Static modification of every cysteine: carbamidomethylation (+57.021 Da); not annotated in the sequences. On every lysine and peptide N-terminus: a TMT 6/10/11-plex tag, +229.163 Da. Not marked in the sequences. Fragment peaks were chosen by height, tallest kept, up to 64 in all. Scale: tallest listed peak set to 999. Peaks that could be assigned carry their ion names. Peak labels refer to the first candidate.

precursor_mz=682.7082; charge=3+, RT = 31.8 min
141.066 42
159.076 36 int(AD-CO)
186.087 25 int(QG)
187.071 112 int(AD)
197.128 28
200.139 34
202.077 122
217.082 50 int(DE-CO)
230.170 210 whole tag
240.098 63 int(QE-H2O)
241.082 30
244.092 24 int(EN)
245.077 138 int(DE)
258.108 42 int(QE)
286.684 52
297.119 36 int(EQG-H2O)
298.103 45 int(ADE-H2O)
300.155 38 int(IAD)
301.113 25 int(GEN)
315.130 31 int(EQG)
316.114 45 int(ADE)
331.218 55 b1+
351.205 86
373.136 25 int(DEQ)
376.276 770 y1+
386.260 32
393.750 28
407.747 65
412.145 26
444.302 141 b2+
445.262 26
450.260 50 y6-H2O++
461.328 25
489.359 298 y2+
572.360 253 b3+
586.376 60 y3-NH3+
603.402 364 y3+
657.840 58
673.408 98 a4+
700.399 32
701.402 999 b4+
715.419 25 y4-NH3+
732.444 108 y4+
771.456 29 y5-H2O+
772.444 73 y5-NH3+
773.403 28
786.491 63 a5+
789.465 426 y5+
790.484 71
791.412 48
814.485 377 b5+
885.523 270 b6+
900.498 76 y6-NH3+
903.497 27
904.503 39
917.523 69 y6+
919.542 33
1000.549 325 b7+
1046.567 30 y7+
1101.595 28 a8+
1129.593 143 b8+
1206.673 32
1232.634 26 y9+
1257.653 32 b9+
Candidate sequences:
1. TLQEIADEQGENIK (confidence 0.99)
Elemental formula: C82[13C]8H150N20[15N]2O31 | Precursor error: -0.9 ppm | Matched intensity: 86% | Precursor neutral mass: 2045.103 Da

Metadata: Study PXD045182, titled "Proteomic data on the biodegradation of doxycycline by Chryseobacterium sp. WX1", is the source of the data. The sample is from Chryseobacterium sp. P567. Sample conditions: strain: WX1; material: cells; time: 24 h; medium: doxycycline degradation medium. Proteins were subjected to digestion with trypsin. Precursors were fragmented using HCD; instrument: Orbitrap Exploris 480.